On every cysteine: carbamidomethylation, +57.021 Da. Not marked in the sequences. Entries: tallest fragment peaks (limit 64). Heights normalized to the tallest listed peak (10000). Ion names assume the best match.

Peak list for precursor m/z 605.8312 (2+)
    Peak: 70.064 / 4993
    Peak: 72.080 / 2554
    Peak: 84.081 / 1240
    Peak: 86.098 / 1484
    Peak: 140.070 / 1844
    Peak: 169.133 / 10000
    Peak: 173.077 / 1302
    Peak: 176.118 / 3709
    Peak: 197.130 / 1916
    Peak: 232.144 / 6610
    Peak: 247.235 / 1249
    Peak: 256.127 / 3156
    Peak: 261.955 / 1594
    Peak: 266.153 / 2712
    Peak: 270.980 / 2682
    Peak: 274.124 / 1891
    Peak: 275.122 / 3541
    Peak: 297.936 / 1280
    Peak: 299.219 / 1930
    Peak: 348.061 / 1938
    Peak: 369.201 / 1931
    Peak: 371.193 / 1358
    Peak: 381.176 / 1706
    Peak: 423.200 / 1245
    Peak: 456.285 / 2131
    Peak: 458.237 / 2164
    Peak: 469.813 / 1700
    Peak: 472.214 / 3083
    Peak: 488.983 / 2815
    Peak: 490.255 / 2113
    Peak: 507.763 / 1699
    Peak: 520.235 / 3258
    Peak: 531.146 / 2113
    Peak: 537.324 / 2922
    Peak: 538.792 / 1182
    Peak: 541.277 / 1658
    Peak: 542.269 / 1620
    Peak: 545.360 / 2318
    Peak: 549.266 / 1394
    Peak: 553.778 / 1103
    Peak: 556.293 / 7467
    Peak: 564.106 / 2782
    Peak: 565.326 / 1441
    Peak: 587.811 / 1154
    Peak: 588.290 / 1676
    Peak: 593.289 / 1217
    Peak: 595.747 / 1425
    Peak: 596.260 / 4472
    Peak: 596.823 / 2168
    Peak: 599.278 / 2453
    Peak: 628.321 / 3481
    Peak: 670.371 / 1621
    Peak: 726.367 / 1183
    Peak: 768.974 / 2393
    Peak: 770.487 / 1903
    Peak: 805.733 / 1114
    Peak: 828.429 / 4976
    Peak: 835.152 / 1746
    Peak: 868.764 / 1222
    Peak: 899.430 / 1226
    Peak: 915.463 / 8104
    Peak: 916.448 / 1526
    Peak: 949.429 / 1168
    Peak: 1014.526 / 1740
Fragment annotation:
y_2: 232.14
y_3: 369.20
y_5: 541.28
y_6: 628.32
y_8: 828.43
y_9: 915.46
y_9^2+: 458.24
y_10: 1014.53
y_10^2+: 507.76
y_11^2+: 556.29
b_2: 197.13
b_7: 670.37
b_10^2+: 490.26
b_6-H2O: 565.33
a_2: 169.13
parent-H2O^2+: 596.82
internal PVSS: 371.19
immonium P: 70.06
immonium V: 72.08
immonium L/I: 86.10
Best hit: VPVSSLSTAHGR, 99%
Modifications: none
Monoisotopic mass: 1209.6466 Da
Intensity explained: 44%
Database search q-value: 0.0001
From protein: A24 family peptidase (pppA, I3R8U1)
Organism: Haloferax mediterranei
Observed mass: 1209.648 Da
Order not fixed by the main ion series: S5-L6, T8-A9, G11-R12

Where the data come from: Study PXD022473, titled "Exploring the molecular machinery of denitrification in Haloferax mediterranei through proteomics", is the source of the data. The sample under study is from Haloferax mediterranei ATCC 33500. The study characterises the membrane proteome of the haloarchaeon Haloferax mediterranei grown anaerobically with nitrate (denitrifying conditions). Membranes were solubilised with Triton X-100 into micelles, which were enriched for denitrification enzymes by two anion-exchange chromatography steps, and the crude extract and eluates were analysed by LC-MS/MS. Conditions of this sample: strain: R-4 (ATCC 33500); material: membrane fraction (detergent micelles); genotype: wild type; treatment: anaerobic with 50 mM nitrate (denitrifying); time: 6 days anaerobic incubation; medium: 20% salt water with 0.5% yeast extract; extract: Triton X-100 solubilised membrane proteins; method: reversed-phase peptide LC, positive ESI QTOF, Auto MS/MS. The digesting enzyme was trypsin. Fragmentation method: CID.